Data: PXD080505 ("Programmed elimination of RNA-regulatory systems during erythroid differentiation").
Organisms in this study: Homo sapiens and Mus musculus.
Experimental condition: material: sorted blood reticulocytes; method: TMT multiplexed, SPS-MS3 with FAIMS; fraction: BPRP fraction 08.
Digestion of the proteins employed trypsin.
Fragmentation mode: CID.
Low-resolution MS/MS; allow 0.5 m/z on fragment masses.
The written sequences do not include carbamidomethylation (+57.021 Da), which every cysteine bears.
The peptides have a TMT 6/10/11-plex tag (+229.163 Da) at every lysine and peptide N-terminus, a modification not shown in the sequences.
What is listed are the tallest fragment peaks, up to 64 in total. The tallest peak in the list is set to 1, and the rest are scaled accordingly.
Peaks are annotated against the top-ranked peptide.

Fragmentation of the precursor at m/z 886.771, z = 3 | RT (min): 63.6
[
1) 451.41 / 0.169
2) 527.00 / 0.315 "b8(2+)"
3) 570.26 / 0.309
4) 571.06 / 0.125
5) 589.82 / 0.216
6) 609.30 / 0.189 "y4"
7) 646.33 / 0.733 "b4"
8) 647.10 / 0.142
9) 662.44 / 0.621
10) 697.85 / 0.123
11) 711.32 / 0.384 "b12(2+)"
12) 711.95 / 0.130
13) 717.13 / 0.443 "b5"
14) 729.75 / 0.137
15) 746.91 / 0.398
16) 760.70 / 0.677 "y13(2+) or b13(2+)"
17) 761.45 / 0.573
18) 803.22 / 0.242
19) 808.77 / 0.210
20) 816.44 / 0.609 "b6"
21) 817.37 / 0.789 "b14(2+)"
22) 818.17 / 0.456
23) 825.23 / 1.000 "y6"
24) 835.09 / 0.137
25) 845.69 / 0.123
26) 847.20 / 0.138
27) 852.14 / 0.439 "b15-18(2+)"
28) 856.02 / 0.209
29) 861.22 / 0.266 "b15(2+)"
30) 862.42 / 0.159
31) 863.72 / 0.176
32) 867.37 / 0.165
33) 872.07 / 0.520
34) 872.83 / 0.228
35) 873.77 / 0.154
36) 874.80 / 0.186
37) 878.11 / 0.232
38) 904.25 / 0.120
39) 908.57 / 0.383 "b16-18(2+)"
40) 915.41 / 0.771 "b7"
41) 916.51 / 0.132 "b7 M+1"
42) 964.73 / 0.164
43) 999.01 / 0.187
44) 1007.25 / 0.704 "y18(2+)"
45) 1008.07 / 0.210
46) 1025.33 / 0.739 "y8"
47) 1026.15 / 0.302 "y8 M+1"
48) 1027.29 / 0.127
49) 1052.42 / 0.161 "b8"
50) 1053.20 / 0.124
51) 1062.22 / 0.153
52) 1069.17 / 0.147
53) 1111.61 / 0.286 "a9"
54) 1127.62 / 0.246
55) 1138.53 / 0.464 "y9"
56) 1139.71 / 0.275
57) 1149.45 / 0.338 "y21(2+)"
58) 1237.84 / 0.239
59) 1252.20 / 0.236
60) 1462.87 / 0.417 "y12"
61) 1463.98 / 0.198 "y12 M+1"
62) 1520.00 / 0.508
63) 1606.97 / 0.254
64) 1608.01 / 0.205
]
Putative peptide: MVADAVVHSGPQVLSLSENCCR (0.99)
Modified residues: only the fixed ones; Formula: C107[13C]4H185N32[15N]O36S3; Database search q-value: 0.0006; Protein's organism: Mus musculus; Precursor neutral mass: 2657.291 Da; Stretches of unproven order: V2-D4, S9-G10, P11-Q12, S17-E18, N19-R22